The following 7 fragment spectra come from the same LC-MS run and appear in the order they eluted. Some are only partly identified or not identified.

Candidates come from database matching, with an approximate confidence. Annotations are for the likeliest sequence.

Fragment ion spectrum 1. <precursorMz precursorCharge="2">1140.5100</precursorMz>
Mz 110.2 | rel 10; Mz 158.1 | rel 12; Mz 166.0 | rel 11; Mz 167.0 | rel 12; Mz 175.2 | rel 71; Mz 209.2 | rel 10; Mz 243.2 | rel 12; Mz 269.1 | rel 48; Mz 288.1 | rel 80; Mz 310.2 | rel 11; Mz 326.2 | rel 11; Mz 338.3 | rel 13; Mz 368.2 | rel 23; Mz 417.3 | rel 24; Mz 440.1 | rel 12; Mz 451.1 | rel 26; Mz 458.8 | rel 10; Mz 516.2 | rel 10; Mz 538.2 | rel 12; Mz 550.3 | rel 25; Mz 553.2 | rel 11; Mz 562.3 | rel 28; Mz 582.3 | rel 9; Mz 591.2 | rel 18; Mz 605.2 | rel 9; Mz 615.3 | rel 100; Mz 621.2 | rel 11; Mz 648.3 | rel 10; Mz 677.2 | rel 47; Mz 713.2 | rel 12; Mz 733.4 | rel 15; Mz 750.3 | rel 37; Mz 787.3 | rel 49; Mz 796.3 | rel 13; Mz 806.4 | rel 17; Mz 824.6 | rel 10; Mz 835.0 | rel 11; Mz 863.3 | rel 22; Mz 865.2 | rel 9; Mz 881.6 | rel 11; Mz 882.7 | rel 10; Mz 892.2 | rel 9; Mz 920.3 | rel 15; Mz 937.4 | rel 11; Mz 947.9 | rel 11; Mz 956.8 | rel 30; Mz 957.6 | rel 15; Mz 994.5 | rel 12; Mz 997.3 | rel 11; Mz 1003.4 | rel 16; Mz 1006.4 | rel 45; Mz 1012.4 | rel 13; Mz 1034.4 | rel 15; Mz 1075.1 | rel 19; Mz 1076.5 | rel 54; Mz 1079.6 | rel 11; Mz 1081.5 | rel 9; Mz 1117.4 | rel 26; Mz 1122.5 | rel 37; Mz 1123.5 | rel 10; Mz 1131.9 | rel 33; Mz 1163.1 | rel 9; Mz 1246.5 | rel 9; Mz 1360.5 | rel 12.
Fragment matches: none
Suggested sequence: unassigned

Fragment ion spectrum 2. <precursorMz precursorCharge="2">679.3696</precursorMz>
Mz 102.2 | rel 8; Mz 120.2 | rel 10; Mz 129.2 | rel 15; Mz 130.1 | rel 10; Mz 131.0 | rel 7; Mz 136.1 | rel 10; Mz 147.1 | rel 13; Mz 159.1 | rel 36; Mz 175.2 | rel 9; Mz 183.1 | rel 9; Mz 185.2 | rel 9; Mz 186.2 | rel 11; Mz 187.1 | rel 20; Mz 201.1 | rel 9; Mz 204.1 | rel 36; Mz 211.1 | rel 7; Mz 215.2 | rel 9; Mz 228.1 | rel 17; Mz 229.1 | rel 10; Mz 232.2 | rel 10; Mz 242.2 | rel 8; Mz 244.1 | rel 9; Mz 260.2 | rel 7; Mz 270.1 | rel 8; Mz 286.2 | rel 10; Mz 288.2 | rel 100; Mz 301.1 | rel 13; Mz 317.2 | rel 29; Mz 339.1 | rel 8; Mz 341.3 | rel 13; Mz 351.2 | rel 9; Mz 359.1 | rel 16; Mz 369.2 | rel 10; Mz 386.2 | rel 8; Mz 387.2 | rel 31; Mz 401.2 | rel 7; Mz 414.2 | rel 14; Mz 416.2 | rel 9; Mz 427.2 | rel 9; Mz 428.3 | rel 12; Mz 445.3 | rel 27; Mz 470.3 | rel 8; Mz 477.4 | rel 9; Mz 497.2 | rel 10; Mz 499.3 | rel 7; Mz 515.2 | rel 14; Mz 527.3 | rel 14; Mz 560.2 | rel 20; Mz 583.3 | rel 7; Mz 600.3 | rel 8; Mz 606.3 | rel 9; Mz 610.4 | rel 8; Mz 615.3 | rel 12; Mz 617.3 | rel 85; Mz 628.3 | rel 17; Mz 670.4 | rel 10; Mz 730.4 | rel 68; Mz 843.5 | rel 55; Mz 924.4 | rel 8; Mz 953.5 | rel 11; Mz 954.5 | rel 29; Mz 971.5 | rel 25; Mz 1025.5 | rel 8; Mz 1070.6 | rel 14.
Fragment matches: 147.1 y1 | 204.1 y2 | 317.2 y3 | 445.3 y4 | 560.2 y5 | 617.3 y6 | 730.4 y7 | 843.5 y8 | 971.5 y9 | 1070.6 y10 | 159.1 b2 | 288.2 b3 | 387.2 b4 | 515.2 b5 | 628.3 b6 | 186.2 y2-18 | 187.1 y2-17 | 427.2 y4-18 | 428.3 y4-17 | 954.5 y9-17 | 270.1 b3-18 | 369.2 b4-18 | 497.2 b5-18 | 610.4 b6-18 | 260.2 a3 | 359.1 a4 | 670.4 prec-18(2+)
Suggested sequence: TGEVQLLGN(+0.98)QIGK
Match confidence: 0.98
Mods: deamidation on N9 | Precursor mass error: -0.2 ppm | Bond coverage: 11 of 12 | Protein: Uncharacterized protein (SPN3US_0054, G5DEE7)

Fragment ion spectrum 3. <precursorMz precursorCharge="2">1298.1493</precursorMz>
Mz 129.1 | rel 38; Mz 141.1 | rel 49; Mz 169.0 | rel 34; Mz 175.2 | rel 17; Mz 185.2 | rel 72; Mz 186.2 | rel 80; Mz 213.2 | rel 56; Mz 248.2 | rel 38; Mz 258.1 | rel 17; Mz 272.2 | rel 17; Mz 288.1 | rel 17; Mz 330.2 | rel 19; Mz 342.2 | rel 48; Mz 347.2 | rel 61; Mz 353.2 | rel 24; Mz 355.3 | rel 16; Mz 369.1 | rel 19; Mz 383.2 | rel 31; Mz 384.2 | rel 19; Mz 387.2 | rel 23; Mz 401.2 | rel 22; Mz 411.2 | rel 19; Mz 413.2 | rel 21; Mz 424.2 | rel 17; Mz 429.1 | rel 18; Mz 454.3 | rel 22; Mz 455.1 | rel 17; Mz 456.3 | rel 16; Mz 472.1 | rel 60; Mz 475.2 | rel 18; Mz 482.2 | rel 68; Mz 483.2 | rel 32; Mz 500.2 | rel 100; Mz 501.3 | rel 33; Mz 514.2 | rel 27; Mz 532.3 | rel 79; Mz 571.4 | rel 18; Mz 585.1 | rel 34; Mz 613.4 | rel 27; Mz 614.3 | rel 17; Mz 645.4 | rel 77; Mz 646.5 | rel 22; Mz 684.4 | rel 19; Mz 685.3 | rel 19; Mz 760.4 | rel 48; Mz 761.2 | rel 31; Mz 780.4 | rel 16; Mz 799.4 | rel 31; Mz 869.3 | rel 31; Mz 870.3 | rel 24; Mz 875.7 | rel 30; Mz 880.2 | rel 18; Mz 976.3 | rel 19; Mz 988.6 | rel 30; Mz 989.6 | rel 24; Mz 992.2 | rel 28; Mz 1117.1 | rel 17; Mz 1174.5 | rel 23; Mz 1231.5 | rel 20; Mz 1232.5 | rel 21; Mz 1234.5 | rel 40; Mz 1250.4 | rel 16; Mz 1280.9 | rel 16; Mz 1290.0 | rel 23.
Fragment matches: 248.2 y2 | 347.2 y3 | 532.3 y4 | 645.4 y5 | 760.4 y6 | 988.6 y8 | 1174.5 y10 | 799.4 y14(2+) | 992.2 y18(2+) | 213.2 b2 | 342.2 b3 | 429.1 b4 | 500.2 b5 | 613.4 b6 | 684.4 b7 | 869.3 b9 | 129.1 y1-18 | 330.2 y3-17 | 514.2 y4-18 | 411.2 b4-18 | 482.2 b5-18 | 780.4 b8-18 | 1232.5 b12-17 | 185.2 a2 | 401.2 a4 | 1231.5 y11 or b12-18 | 501.3 b5 M+1 | 646.5 y5 M+1 | 761.2 y6 M+1 | 989.6 y8 M+1
Suggested sequence: VLESAIANAEHNDGADIDDLK(+57.02)VTK
Match confidence: 0.75

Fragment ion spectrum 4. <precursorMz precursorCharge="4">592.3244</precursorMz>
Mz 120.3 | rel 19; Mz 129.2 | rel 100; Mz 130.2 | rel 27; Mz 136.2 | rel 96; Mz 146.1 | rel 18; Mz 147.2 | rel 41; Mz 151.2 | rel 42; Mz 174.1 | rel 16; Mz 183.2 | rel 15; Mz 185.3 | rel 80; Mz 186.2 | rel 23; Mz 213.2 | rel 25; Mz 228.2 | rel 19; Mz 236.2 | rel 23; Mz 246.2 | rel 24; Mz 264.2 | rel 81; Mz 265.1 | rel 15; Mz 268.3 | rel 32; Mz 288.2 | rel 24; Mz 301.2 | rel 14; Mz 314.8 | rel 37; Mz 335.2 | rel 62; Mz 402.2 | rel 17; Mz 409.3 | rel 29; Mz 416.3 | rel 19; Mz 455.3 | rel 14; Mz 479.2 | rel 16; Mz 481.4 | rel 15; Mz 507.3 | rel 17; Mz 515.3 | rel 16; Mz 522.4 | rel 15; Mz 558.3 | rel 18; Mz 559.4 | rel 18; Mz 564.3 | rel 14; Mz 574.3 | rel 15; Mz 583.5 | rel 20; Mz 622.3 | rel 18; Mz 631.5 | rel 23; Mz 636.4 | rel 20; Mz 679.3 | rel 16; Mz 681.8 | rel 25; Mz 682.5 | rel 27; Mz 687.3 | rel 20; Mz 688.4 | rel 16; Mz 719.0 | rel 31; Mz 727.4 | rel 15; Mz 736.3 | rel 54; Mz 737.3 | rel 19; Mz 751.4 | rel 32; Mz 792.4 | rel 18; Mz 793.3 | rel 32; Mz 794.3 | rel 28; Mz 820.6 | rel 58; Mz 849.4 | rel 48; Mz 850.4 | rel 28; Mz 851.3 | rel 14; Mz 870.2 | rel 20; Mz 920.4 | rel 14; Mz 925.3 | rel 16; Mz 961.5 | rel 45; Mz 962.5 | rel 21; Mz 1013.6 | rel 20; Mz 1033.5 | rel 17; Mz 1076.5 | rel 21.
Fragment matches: 147.2 y1 | 246.2 y2 | 409.3 y3 | 522.4 y4 | 636.4 y5 | 751.4 y6 | 961.5 y8 | 481.4 y8(2+) | 1076.5 y9 | 631.5 y11(2+) | 681.8 y12(2+) | 820.6 y15(2+) | 870.2 y16(2+) | 1013.6 y18(2+) | 719.0 y19(3+) | 213.2 b2 | 314.8 b5(2+) | 727.4 b6 | 129.2 y1-18 | 228.2 y2-18 | 185.3 a2 | 136.2 imm. Y | 962.5 y8 M+1
Suggested sequence: LVKPW(+3.99)VGGYTGKDPLDNIYVK
Match confidence: 0.85
Mods: oxidation to kynurenine on W5 | Precursor mass error: +0.1 ppm | Bond coverage: 14 of 20

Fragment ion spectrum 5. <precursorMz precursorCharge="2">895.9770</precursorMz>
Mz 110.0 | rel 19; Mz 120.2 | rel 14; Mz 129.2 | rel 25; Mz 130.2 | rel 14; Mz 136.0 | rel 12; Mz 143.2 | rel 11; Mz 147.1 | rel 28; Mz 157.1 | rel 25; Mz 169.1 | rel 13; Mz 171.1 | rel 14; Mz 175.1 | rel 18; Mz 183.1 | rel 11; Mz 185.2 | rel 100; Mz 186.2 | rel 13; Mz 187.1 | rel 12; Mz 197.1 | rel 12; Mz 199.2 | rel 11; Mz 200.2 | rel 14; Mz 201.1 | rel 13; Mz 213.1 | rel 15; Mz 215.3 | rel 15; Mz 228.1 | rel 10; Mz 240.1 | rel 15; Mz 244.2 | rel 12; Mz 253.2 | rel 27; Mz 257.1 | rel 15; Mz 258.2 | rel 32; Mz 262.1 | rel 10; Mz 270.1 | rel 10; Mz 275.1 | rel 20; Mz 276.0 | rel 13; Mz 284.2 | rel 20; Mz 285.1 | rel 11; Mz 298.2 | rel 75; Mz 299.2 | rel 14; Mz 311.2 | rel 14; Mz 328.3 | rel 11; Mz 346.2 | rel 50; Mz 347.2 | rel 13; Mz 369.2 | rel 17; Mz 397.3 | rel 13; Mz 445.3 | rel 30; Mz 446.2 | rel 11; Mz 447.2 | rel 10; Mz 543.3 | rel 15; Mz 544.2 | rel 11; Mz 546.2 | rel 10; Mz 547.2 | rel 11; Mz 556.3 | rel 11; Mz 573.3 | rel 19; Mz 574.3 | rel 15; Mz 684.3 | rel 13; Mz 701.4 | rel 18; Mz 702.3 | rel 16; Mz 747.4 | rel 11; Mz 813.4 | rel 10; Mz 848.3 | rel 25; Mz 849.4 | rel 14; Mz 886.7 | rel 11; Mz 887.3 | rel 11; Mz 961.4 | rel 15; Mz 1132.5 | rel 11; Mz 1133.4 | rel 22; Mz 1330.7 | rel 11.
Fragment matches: 147.1 y1 | 275.1 y2 | 346.2 y3 | 445.3 y4 | 573.3 y5 | 701.4 y6 | 848.3 y7 | 961.4 y8 | 1133.4 y10 | 747.4 y13(2+) | 185.2 b2 | 298.2 b3 | 397.3 b4 | 257.1 y2-18 | 258.2 y2-17 | 556.3 y5-17 | 684.3 y6-17 | 813.4 b8-17 | 157.1 a2 | 270.1 a3 | 369.2 a4 | 120.2 imm. F | 446.2 y4 M+1 | 849.4 y7 M+1
Suggested sequence: IAIVNM(+15.99)GN(+0.98)LFQQVAQK
Match confidence: 0.75
Alternatives: IAIVN(+0.98)M(+15.99)GNLFQQVAQK 0.20
The site of the modification is ambiguous.

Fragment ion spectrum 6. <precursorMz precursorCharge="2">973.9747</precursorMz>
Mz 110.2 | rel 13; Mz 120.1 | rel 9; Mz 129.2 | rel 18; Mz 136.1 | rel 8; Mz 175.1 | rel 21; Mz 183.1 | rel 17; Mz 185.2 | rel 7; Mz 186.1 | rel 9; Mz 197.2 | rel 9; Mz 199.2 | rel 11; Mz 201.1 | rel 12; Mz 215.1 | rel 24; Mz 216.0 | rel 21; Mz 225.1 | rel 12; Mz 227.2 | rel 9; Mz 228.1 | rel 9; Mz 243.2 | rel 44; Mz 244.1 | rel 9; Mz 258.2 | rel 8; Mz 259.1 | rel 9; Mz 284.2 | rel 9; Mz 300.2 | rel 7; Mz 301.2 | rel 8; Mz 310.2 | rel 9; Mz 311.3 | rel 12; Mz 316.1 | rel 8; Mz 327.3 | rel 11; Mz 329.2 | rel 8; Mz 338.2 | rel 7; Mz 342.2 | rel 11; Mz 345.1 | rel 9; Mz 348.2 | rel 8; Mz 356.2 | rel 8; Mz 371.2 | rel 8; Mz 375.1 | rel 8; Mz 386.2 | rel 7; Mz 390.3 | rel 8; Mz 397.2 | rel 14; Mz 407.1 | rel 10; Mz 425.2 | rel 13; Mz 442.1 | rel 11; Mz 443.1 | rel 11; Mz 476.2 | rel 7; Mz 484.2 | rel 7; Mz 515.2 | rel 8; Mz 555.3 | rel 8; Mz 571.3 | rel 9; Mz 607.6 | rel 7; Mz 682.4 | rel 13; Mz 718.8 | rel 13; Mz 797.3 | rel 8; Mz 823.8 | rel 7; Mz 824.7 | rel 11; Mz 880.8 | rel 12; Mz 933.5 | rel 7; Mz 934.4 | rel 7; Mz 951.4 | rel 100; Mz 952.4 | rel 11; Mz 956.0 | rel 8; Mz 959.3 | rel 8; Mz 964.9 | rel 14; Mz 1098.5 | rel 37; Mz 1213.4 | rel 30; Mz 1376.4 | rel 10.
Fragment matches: 175.1 y1 | 484.2 y4 | 682.4 y6 | 797.3 y7 | 951.4 y9 | 476.2 y9(2+) | 1098.5 y10 | 1213.4 y11 | 607.6 y11(2+) | 1376.4 y12 | 243.2 b2 | 356.2 b3 | 571.3 b5 | 933.5 y9-18 | 934.4 y9-17 | 225.1 b2-18 | 338.2 b3-18 | 425.2 b4-18 | 215.1 a2 | 964.9 prec-18(2+) | 120.1 imm. F | 136.1 imm. Y | 952.4 y9 M+1
Suggested sequence: ELLSQYDFPGDD(-18.01)TPIVR
Match confidence: 0.45
Alternatives: ELLSQYDFPGDDT(-18.01)PIVR 0.40
The site of the modification is ambiguous.

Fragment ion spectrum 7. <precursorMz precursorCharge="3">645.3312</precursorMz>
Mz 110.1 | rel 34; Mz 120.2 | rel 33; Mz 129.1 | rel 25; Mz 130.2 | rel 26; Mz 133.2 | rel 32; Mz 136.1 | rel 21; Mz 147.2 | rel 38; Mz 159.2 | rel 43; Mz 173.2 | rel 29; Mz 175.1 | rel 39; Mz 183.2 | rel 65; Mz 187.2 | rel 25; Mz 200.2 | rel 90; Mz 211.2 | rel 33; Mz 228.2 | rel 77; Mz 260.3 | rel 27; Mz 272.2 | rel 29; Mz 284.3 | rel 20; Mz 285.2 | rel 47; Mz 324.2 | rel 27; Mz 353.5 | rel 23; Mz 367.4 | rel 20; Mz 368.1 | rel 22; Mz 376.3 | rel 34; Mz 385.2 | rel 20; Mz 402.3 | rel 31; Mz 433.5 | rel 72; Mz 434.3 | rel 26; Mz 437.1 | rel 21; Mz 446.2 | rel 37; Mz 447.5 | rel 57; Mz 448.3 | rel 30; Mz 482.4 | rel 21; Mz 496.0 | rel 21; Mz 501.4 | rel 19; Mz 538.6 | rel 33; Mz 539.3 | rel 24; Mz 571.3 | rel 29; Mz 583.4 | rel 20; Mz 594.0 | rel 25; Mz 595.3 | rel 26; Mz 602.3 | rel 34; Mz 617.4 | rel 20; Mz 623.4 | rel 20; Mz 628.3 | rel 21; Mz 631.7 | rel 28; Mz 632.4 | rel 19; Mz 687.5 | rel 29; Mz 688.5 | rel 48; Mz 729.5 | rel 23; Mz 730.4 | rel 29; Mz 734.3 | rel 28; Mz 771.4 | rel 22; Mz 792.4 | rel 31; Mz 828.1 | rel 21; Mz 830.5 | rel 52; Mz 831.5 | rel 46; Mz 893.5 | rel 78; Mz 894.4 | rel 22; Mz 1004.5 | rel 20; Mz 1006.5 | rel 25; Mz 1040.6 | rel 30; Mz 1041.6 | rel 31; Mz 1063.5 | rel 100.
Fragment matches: 147.2 y1 | 260.3 y2 | 446.2 y3 | 729.5 y6 | 830.5 y7 | 1040.6 y9 | 583.4 y14(3+) | 187.2 b2 | 324.2 b3 | 437.1 b4 | 734.3 b6 | 496.0 b8(2+) | 631.7 b11(2+) | 688.5 b12(2+) | 129.1 y1-18 | 110.1 imm. H | 159.2 imm. W
Suggested sequence: N(+0.98)AHIC(+57.02)HC(+57.02)PITGLIWIK
Match confidence: 0.95
Mods: deamidation on N1, carbamidomethylation on C5 and carbamidomethylation on C7 | Precursor mass error: +0.8 ppm | Bond coverage: 13 of 15 | Protein: Putative major capsid protein (SPN3US_0075, G5DEG8)

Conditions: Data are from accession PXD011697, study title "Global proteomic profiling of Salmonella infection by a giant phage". This one is from Salmonella phage SPN3US. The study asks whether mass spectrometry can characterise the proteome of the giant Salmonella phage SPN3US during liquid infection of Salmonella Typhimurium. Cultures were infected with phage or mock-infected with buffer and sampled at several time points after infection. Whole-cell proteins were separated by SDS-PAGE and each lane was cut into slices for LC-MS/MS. The sample: material: cells; medium: M9CA medium with glucose. The enzyme used for digestion was trypsin. Analysis was carried out on Orbitrap Fusion Lumos. Low-resolution MS/MS; allow 0.5 m/z on fragment masses.